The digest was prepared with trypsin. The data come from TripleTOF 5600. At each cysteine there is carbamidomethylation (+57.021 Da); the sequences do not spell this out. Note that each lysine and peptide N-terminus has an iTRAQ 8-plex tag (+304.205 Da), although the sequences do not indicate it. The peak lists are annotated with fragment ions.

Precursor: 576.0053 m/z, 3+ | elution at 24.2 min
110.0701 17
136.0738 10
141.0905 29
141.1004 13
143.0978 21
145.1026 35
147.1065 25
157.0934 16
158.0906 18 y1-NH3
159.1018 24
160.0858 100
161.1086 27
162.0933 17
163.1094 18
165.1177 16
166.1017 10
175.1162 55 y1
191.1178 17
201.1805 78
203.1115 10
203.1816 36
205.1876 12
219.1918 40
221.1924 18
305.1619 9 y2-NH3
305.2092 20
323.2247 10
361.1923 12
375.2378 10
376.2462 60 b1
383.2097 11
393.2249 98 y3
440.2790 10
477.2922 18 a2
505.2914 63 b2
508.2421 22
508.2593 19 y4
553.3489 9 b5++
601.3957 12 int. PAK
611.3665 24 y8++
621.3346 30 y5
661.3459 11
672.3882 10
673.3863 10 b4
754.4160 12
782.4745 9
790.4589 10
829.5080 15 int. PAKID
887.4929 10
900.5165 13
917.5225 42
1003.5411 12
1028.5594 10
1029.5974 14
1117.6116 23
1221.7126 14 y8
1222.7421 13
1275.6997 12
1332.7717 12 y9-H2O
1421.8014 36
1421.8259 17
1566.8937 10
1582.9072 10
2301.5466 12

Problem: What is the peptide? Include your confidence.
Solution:
#1 AEPAKIDAFR	99%